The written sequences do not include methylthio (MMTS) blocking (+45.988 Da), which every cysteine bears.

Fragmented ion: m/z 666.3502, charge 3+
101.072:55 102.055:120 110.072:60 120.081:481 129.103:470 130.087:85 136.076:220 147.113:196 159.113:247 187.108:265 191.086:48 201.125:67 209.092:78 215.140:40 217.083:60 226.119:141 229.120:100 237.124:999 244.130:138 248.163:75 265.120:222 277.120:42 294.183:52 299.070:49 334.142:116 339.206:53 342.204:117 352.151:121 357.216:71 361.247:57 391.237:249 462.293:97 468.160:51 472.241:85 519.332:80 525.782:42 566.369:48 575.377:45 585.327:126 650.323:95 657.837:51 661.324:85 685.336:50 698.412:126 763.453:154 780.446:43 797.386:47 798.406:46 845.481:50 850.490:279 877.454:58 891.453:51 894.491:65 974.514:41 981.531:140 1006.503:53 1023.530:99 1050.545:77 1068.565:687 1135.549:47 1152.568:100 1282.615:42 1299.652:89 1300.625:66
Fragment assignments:
y1 147.113
y2 294.183
y3 391.237
y4 519.332
y6 780.446
y7 894.491
y8 1023.530
y9 1152.568
y10 1299.652
y10^2 650.323
y14^2 877.454
b2 244.130
b3 357.216
b4 472.241
b5 585.327
b6 698.412
b7 845.481
b8 974.514
y1-H2O 129.103
y1-NH3 130.087
y8-NH3 1006.503
y9-NH3 1135.549
y10-NH3 1282.615
b2-H2O 226.119
b3-H2O 339.206
int(IDL) 342.204
imm E 102.055
imm F 120.081
Plausible peptides:
#1 DKIDLLFEENNFKPFK	almost certain
Mods: none
Molecular formula: C94H141N21O27
Calculated mass: 1996.0306 Da
Precursor mass error: -0.9 ppm
Share of listed intensity explained: 41%
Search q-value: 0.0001
Protein match: Rotenone-insensitive NADH-ubiquinone oxidoreductase, mitochondrial (NDI1, P32340)
Observed mass: 1996.029 Da
Order not shown by the fragments: D1-K2, N11-F12

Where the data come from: This one is from Saccharomyces cerevisiae. Sample details: material: mitochondria; method: Orbitrap Exploris 480, DDA positive mode. Proteins were cut into peptides with trypsin.